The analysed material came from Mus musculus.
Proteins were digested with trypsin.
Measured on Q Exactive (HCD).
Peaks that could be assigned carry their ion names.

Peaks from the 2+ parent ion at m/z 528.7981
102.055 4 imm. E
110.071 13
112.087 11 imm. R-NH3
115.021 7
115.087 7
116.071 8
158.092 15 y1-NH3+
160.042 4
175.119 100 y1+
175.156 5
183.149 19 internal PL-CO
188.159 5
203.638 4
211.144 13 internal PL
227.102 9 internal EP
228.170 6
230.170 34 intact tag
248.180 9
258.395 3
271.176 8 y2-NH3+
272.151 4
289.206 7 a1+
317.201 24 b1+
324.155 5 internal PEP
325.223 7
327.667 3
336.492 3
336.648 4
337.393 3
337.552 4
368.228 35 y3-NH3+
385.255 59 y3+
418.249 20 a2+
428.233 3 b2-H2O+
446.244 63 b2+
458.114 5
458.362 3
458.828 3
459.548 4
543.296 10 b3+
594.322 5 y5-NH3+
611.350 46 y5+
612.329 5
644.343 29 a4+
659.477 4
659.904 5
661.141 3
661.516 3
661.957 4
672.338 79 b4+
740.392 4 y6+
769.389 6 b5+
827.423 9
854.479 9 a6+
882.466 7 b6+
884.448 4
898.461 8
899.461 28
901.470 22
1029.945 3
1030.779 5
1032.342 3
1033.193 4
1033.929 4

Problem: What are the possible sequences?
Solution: [+229.1629]-SEPEPLR [almost certain, 99%]

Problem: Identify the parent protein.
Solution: PHD finger protein 1 (Phf1, Q9Z1B8), residues 371 to 377.

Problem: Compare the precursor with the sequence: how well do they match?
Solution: Error in ppm: +0.2 (calculated m/z 528.7980).

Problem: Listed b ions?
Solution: b1, b2, b3, b4, b5 and b6.

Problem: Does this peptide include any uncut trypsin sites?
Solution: The peptide contains none.